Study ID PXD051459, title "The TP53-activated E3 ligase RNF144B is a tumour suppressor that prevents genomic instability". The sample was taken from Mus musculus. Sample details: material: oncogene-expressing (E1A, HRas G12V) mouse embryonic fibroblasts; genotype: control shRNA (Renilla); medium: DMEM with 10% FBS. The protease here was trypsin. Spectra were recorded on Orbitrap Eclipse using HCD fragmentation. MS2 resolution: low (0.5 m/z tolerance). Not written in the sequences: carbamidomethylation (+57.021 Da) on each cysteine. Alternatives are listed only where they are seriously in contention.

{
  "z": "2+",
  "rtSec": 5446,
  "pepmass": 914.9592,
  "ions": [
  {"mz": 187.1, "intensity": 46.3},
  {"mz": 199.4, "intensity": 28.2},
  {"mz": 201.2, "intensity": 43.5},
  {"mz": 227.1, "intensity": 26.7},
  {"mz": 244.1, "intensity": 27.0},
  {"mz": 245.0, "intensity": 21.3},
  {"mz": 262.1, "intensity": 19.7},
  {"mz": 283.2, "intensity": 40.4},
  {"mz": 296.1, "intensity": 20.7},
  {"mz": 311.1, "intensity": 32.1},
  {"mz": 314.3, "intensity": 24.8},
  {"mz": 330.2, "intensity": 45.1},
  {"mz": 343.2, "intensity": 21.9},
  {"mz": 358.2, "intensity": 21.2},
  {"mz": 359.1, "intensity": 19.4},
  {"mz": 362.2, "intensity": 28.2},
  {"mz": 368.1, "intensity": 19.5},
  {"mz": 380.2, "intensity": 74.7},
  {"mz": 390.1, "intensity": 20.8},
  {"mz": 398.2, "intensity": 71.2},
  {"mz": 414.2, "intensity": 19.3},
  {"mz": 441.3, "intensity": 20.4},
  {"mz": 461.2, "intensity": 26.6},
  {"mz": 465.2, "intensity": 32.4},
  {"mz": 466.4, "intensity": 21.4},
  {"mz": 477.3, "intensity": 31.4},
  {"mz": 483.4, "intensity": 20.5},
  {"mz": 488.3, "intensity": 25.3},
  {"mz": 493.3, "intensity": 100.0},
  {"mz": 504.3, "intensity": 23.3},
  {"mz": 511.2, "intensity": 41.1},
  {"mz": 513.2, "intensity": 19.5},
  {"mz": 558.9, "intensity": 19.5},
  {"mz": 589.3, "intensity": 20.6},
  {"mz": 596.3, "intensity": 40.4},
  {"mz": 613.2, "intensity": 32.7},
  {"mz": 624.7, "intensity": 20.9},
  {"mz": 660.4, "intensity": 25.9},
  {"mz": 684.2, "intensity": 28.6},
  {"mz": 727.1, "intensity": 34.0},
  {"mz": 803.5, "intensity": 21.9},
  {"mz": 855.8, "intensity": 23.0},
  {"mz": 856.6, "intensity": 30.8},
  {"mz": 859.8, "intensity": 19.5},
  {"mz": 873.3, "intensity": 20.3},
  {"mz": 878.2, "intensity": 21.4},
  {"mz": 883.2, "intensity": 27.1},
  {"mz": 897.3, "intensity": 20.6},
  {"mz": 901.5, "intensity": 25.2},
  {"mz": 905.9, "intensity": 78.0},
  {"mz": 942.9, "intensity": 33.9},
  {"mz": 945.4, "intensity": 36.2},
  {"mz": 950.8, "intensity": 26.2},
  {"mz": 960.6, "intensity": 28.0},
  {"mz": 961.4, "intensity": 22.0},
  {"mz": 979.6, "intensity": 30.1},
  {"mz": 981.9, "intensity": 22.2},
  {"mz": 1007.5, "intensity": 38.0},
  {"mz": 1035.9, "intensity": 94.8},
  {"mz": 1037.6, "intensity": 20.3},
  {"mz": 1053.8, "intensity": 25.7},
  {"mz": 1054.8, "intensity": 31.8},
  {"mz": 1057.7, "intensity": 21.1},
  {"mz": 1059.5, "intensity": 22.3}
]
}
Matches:
1) YFSLIPTGFADENINK (confidence 0.99)
Precursor error: -0.3 ppm | Intensity explained: 30% | Bonds covered: 6 of 15 | From protein: Ethanolamine kinase 1 (Etnk1, Q9D4V0) | Taxon: Mus musculus
Ion assignments:
y2-NH3 244.1
a2 283.2
b2 311.1
b3-H2O 380.2
b3 398.2
a4 483.4
y4 488.3
b4-H2O 493.3
y9(2+) 504.3
b4 511.2
y7 803.5
precursor-H2O(2+) 905.9
y9 1007.5